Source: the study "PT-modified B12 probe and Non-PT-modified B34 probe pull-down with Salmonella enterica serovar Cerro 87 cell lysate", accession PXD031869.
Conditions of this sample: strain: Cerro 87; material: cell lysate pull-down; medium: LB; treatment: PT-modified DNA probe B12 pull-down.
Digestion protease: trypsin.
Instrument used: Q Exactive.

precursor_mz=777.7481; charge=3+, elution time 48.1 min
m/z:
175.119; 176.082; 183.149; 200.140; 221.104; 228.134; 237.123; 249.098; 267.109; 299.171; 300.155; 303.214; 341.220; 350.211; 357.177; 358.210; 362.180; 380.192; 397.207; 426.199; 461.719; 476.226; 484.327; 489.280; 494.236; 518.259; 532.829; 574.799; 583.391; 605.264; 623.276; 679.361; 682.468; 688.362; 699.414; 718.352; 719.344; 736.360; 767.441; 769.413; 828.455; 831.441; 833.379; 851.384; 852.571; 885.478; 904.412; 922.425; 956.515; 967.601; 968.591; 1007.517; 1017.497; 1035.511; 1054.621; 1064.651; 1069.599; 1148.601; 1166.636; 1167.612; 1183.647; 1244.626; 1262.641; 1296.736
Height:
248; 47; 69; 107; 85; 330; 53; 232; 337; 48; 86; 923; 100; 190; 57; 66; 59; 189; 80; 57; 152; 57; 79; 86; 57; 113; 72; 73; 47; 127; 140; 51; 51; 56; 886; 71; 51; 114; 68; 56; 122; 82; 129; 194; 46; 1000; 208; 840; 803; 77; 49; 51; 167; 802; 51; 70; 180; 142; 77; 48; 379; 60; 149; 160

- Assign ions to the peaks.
  175.119 is y1 +R, 303.214 is y2 +K, 489.280 is y4 +AD, 699.414 is y6 +PI, 350.211 is y6(2+), 828.455 is y7 +E, 885.478 is y8 +G, 956.515 is y9 +A, 1069.599 is y10 +L, 1183.647 is y11 +N, 1296.736 is y12 +I, 267.109 is b2 +EH, 380.192 is b3 +L, 494.236 is b4 +N, 623.276 is b5 +E, 736.360 is b6 +I, 851.384 is b7 +D, 426.199 is b7(2+), 922.425 is b8 +A, 461.719 is b8(2+), 1035.511 is b9 +I, 518.259 is b9(2+), 1148.601 is b10 +I, 574.799 is b10(2+), 1262.641 is b11 +N, 688.362 is b12(2+) +L, 249.098 is b2-H2O, 362.180 is b3-H2O, 476.226 is b4-H2O, 605.264 is b5-H2O, 718.352 is b6-H2O, 719.344 is b6-NH3, 833.379 is b7-H2O, 904.412 is b8-H2O, 1017.497 is b9-H2O, 1244.626 is b11-H2O, 679.361 is b12-H2O(2+), 1007.517 is a9, 200.140 is LN-CO internal, 228.134 is LN internal, 299.171 is NLA internal, 300.155 is IDA internal, 341.220 is IIN internal, 357.177 is LNE internal, 397.207 is GEPI internal

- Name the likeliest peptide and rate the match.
  EHLNEIDAIINLAGEPIADKR
Match confidence: high, 99%
Runners-up: none in contention